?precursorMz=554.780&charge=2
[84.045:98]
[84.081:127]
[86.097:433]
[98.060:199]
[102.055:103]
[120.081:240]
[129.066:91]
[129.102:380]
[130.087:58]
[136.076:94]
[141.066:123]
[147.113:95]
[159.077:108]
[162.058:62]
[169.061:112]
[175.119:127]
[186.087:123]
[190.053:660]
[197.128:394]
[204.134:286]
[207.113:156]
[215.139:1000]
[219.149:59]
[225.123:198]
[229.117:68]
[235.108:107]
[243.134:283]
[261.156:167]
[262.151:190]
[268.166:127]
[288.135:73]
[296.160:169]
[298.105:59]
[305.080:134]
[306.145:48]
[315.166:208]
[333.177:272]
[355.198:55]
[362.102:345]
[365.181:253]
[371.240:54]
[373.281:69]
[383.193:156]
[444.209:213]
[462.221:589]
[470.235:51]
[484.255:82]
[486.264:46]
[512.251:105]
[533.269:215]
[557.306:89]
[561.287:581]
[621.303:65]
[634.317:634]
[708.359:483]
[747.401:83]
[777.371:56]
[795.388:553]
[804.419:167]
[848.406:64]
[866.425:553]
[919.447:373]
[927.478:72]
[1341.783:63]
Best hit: ELASFVEEGK - 0.99
Theoretical neutral mass: 1107.5448 Da
Share of listed intensity explained: 59%
Bond coverage: 8 of 9
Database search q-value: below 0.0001
From protein: Actin interacting protein 3 C-terminal domain-containing protein (SMACR_00018, A0A8S8ZIN5)
Residues: 990-999
Interpreted peaks: y1 at 147.113 | y2 at 204.134 | y3 at 333.177 | y4 at 462.221 | y5 at 561.287 | y6 at 708.359 | y7 at 795.388 | y8 at 866.425 | b2 at 243.134 | y1-H2O at 129.102 | y1-NH3 at 130.087 | y3-H2O at 315.166 | y4-H2O at 444.209 | y7-H2O at 777.371 | b2-H2O at 225.123 | b3-H2O at 296.160 | b4-H2O at 383.193 | a1 at 102.055 | a2 at 215.139 | int AS-H2O at 141.066 | int AS at 159.077 | int SF-CO at 207.113 | int VE at 229.117 | int SF at 235.108 | int ASF-H2O at 288.135 | int ASF at 306.145 | E-H2O immonium at 84.045 | K-NH3 immonium at 84.081 | L/I immonium at 86.097 | F immonium at 120.081

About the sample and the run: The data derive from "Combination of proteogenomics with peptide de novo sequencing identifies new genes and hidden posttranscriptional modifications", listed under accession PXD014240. The sample analysed here came from Sordaria macrospora. Experimental condition: strain: R19027 (wild type); genotype: wild type; genome: PRJNA391581; material: mycelium; time: 7 days; medium: BMM liquid medium; method: trypsin digestion, pH 8. Proteins were cut into peptides with trypsin.